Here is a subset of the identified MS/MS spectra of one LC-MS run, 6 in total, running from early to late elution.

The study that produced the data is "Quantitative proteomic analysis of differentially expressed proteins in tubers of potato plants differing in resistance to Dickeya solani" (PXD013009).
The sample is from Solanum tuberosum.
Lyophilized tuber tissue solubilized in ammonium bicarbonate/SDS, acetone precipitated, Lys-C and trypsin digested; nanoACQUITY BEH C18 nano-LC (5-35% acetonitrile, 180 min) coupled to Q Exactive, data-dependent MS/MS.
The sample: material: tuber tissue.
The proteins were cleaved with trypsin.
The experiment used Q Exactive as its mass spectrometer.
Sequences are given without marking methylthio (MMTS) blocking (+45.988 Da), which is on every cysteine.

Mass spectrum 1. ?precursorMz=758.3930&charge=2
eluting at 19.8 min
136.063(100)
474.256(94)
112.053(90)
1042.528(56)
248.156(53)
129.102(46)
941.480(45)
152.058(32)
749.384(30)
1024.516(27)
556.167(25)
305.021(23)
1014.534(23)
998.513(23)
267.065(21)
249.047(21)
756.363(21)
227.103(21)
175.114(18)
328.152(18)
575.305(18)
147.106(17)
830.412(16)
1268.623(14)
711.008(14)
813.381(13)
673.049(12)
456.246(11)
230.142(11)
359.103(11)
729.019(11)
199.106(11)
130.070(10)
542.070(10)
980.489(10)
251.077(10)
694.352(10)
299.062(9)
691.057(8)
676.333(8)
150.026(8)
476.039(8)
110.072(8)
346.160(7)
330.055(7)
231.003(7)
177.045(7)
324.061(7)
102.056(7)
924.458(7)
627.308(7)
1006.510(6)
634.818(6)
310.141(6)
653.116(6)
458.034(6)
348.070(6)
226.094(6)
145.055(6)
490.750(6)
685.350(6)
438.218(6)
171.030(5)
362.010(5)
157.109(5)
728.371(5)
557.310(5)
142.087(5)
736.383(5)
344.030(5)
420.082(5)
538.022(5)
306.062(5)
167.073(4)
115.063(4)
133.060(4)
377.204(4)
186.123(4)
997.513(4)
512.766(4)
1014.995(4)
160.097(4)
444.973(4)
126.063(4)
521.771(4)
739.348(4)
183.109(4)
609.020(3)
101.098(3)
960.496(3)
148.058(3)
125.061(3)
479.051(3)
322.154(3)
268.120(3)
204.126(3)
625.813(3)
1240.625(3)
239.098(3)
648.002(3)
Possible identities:
1. RAQAEAEGKTPETK: confident
Order not fixed by the main ion series: R1-E5, A6-E7, T13-K14
Assignments: y4 at 474.256; b10 at 1042.528; y1-18 at 129.102; b9 at 941.480; p-18^2+ at 749.384; b10-18 at 1024.516; a10 at 1014.534; b7 at 756.363; internal-TPE at 328.152; y5 at 575.305; b12 at 1268.623; b8 at 813.381; y4-18 at 456.246; b13-18^2+ at 676.333; Imm-E at 102.056; b9-17 at 924.458; b12^2+ at 634.818; internal-TPE-18 at 310.141; a7 at 728.371; y3 at 377.204; b10-18^2+ at 512.766; b10^2+ at 521.771; y9 at 960.496; b12-18^2+ at 625.813; a12 at 1240.625

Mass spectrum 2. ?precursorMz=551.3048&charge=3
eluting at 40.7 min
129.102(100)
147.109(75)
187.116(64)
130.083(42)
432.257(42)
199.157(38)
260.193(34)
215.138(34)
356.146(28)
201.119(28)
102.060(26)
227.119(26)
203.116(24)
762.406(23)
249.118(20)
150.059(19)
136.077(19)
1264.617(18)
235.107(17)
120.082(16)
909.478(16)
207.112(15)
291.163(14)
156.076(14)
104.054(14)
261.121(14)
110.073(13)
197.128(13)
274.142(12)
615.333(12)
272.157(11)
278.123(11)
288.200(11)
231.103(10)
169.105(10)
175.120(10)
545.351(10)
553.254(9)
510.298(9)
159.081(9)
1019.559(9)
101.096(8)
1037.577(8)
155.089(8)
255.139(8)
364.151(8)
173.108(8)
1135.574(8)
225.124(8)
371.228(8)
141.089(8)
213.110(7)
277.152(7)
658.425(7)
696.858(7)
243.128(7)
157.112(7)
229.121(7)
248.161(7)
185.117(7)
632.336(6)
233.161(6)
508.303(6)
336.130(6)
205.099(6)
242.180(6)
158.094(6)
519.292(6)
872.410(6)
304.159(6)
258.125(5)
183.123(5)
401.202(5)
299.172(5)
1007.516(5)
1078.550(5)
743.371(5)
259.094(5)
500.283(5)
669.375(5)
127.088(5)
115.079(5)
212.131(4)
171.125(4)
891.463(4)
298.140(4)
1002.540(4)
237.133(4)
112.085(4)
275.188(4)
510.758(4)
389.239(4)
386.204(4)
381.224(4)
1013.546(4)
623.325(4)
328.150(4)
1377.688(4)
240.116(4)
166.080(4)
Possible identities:
1. KGEAPRPSLTPEEIK: fairly confident
Order not fixed by the main ion series: G2-E3, P5-R6, P7-T10, P11-E12, I14-K15
Assignments: y1-18 at 129.102; y2 at 260.193; y14^2+ at 762.406; y5 at 615.333; b10-18 at 1019.559; b10 at 1037.577; y3-18 at 371.228; b13^2+ at 696.858; b12^2+ at 632.336; b10^2+ at 519.292; y12^2+ at 669.375; b3-17 at 298.140; y3 at 389.239; b4 at 386.204; y9 at 1013.546; b12-18^2+ at 623.325

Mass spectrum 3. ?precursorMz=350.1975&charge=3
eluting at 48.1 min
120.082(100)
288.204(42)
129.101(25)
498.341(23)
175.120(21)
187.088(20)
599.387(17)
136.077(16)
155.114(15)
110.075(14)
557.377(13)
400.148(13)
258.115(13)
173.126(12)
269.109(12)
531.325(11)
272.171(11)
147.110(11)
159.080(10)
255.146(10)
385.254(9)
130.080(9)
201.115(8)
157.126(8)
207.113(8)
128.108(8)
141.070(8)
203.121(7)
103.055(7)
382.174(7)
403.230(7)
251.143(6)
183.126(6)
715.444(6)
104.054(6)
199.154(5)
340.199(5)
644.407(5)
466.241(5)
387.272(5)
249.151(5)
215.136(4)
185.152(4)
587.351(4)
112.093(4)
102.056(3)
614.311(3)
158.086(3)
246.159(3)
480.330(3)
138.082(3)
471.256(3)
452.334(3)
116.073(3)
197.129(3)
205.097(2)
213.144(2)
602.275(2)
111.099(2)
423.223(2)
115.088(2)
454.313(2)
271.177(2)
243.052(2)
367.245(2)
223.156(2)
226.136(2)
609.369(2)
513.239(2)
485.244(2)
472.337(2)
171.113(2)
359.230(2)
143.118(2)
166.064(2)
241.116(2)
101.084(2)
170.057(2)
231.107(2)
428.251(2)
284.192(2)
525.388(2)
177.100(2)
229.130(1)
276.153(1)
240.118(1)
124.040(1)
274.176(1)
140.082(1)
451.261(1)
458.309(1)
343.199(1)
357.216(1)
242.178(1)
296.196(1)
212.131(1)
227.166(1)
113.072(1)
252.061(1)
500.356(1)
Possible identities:
1. FGEAIKDIR: confident
Protein: NIF system FeS cluster assembly NifU C-terminal domain-containing protein (KY290_001783, A0ABQ7WN88)
Order not fixed by the main ion series: none
Assignments: Imm-F at 120.082; y2 at 288.204; y1 at 175.120; b2-18 at 187.088; y4 at 531.325; y3 at 403.230; y6 at 715.444; y5 at 644.407; Imm-E at 102.056; b2 at 205.097; y2-17 at 271.177; internal-AIKD at 428.251; a2 at 177.100; y8^2+ at 451.261; internal-IKD at 357.216

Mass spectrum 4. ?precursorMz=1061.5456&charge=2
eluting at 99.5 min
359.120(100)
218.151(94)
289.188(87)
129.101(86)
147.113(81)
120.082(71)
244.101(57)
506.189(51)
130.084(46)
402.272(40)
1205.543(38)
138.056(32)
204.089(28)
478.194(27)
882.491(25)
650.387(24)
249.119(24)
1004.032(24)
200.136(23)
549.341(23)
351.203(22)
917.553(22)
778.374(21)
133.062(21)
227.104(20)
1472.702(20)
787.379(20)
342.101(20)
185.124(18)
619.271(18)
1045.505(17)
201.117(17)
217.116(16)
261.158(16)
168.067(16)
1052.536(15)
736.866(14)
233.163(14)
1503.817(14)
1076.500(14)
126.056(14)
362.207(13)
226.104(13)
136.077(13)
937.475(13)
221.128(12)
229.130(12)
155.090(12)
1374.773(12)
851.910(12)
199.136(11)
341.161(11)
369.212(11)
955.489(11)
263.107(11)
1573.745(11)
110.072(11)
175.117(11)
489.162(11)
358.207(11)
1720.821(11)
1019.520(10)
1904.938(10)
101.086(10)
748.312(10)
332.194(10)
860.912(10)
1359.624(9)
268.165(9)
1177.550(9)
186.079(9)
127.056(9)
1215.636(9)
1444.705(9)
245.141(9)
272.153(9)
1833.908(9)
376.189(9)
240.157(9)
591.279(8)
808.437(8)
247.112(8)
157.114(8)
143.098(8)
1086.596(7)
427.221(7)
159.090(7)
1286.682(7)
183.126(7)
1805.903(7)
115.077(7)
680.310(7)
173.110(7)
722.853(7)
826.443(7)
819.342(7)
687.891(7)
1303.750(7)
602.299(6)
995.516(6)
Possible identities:
1. DQDFIEATREPGITFLAAK: confident
Order not fixed by the main ion series: Q2-D3, T8-R9, P11-G12
Assignments: b3 at 359.120; y2 at 218.151; y3 at 289.188; y1 at 147.113; Imm-F at 120.082; b4 at 506.189; y1-17 at 130.084; y4 at 402.272; b10 at 1205.543; a4 at 478.194; y16^2+ at 882.491; y6 at 650.387; y18^2+ at 1004.032; y5 at 549.341; y9 at 917.553; b14-18^2+ at 778.374; internal-EP at 227.104; b13 at 1472.702; b14^2+ at 787.379; b5 at 619.271; internal-FI at 261.158; p-18^2+ at 1052.536; internal-FI-28 at 233.163; y14 at 1503.817; b9 at 1076.500; internal-ITF at 362.207; y13 at 1374.773; b15-18^2+ at 851.910; internal-PGIT at 369.212; b14 at 1573.745; b4-17 at 489.162; b15 at 1720.821; b17 at 1904.938; b6 at 748.312; internal-FLA at 332.194; b15^2+ at 860.912; b12 at 1359.624; internal-PGI at 268.165; a10 at 1177.550; a13 at 1444.705; b16 at 1833.908; internal-DFI at 376.189; a5 at 591.279; a16 at 1805.903; b12^2+ at 680.310; y13^2+ at 687.891; y12 at 1303.750; y18-17^2+ at 995.516

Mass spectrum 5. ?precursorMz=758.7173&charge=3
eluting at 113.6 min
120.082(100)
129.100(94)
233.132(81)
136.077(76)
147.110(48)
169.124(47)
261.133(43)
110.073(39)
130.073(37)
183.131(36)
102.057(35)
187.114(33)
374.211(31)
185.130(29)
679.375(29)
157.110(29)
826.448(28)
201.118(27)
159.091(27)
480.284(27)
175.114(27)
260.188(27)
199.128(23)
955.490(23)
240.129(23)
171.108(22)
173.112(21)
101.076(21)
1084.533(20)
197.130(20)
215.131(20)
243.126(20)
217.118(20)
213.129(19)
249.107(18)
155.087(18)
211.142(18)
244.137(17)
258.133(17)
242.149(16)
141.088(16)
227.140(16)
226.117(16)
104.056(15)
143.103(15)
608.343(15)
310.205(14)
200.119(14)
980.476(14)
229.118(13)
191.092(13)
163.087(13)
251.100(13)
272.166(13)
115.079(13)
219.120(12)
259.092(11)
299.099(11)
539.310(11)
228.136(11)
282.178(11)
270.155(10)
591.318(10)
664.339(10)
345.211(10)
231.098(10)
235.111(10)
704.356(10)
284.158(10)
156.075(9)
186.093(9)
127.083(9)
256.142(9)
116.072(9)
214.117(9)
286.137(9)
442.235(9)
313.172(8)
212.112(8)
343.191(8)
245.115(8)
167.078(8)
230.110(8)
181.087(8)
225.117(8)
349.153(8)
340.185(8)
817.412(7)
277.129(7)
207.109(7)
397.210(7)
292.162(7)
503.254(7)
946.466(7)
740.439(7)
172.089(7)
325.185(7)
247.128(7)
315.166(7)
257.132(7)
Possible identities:
1. M(+15.99)LIEKYEGPLEEFAQGYLK: confident
Order not fixed by the main ion series: M1-I3, K5-G8, P9-L10, G16-K19
Assignments: Imm-F at 120.082; a2 at 233.132; Imm-Y at 136.077; b3 at 374.211; y6 at 679.375; y7 at 826.448; y4 at 480.284; y8 at 955.490; y9 at 1084.533; b2-64 at 197.130; y5 at 608.343; b8 at 980.476; y5-17 at 591.318; internal-QGY at 349.153; internal-PLE at 340.185; internal-EGPL at 397.210; b4 at 503.254

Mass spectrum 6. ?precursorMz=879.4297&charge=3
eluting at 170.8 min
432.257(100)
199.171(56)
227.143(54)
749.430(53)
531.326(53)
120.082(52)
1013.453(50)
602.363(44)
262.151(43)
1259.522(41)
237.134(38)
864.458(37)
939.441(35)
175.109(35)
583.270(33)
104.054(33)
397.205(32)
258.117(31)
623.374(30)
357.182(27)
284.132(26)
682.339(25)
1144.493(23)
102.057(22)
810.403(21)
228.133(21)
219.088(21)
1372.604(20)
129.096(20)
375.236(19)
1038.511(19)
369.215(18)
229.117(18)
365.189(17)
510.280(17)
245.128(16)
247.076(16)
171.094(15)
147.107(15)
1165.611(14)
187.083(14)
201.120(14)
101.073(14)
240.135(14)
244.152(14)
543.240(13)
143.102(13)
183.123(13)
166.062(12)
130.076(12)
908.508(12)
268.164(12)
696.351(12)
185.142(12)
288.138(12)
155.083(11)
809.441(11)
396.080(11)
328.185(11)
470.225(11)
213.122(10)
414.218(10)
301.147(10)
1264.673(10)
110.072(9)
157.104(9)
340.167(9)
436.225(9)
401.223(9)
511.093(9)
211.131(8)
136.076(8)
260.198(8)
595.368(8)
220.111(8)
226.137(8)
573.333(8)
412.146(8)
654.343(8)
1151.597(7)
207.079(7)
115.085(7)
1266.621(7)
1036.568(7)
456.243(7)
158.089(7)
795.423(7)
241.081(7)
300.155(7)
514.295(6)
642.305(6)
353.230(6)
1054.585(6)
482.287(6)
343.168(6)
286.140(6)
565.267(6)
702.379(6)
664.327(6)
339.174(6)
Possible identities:
1. ILPEGIGEVQEVIDMCDFAVGLSR: confident
Order not fixed by the main ion series: I1-I6, G7-E8, S23-R24
Assignments: y4 at 432.257; y7 at 749.430; y5 at 531.326; Imm-F at 120.082; y9 at 1013.453; y6 at 602.363; y2 at 262.151; y11 at 1259.522; y8 at 864.458; internal-PEGIGE at 583.270; Imm-M at 104.054; internal-LPEG at 397.205; b6 at 623.374; y10 at 1144.493; Imm-E at 102.057; internal-GIG at 228.133; y12 at 1372.604; y3 at 375.236; y2-17 at 245.128; b11 at 1165.611; b9 at 908.508; b8 at 809.441; internal-VID at 328.185; b12 at 1264.673; b10 at 1036.568; internal-VQEV at 456.243; internal-EGI at 300.155; y5-17 at 514.295; internal-GEV at 286.140